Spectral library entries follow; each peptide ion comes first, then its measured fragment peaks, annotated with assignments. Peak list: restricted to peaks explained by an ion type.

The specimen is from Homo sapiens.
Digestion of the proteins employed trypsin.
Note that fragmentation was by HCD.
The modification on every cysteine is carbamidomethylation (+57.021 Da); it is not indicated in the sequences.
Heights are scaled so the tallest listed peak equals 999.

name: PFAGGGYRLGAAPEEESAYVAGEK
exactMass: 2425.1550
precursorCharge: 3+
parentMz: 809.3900
peak_mz: [120.081, 129.102, 130.087, 136.076, 147.113, 191.118, 199.108, 217.134, 219.113, 227.103, 245.129, 258.145, 276.155, 316.166, 333.178, 356.145, 404.214, 485.189, 503.283, 524.273, 559.791, 645.798, 654.802, 666.347, 672.839, 690.320, 737.378, 824.414, 953.459, 998.991, 1027.496, 1056.007, 1082.505, 1090.588, 1091.526, 1118.574, 1165.062, 1211.552, 1308.598, 1379.642]
height: [124, 61, 39, 70, 69, 74, 59, 820, 41, 107, 415, 33, 36, 173, 170, 89, 294, 81, 135, 36, 88, 54, 282, 115, 42, 33, 123, 181, 132, 61, 94, 420, 201, 71, 999, 263, 339, 96, 215, 31]
ann: ["Imm-F", "y1-H2O", "y1-NH3", "Imm-Y", "y1", "int(FA-CO)", "int(PE-CO)", "a2", "int(FA)", "int(PE)", "b2", "y2-H2O", "y2", "b3", "y3", "int(PEE)", "y4", "int(PEEE)", "y5", "b11++", "b12++", "y12-H2O++", "y12++", "y6", "b14++", "y13++", "y7", "y8", "y9", "y19++", "y20++", "y21++", "y10", "a12", "y22++", "b12", "y23++", "y11", "y12", "y13"]
Chance of being right: 90%

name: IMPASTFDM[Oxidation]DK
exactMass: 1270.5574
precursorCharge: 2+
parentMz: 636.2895
peak_mz: [120.082, 129.103, 130.087, 141.103, 147.114, 169.098, 217.138, 238.120, 245.134, 249.125, 256.131, 262.143, 345.178, 409.176, 482.228, 505.222, 514.227, 524.207, 619.273, 671.277, 772.315, 795.355, 859.356, 866.391, 930.389, 963.450, 1010.452, 1027.447]
height: [189, 57, 12, 314, 27, 408, 838, 19, 239, 309, 104, 24, 18, 134, 24, 80, 671, 74, 65, 130, 144, 139, 606, 29, 249, 235, 22, 999]
ann: ["Imm-F", "y1-H2O", "y1-NH3", "int(PA-CO)", "y1", "int(PA)", "a2", "int(PAS-H2O)", "b2", "int(TF)", "int(PAS)", "y2", "y3-CH4SO", "y3", "y9-CH4SO++", "y9-H2O++", "y9++", "y4", "int(PASTFD)", "y5", "y6", "y7-CH4SO", "y7", "y8-CH4SO", "y8", "y9-CH4SO", "b9", "y9"]
Chance of being right: 99%

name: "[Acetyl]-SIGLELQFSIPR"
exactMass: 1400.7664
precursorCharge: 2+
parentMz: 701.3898
peak_mz: [120.081, 143.118, 171.112, 175.119, 215.139, 225.123, 243.134, 255.145, 272.172, 282.145, 300.156, 385.254, 395.230, 413.241, 472.289, 524.270, 619.358, 747.418, 860.498, 971.520, 989.540, 1102.632, 1159.646, 1272.738]
height: [258, 193, 224, 161, 532, 370, 197, 56, 851, 543, 412, 243, 259, 54, 337, 251, 527, 648, 820, 58, 771, 74, 999, 71]
ann: ["Imm-F", "int(IG-CO)", "int(IG)", "y1", "a2", "b2-H2O", "b2", "y2-NH3", "y2", "b3-H2O", "b3", "y3", "b4-H2O", "b4", "y4", "b5-H2O", "y5", "y6", "y7", "y8-H2O", "y8", "y9", "y10", "y11"]
Chance of being right: 99%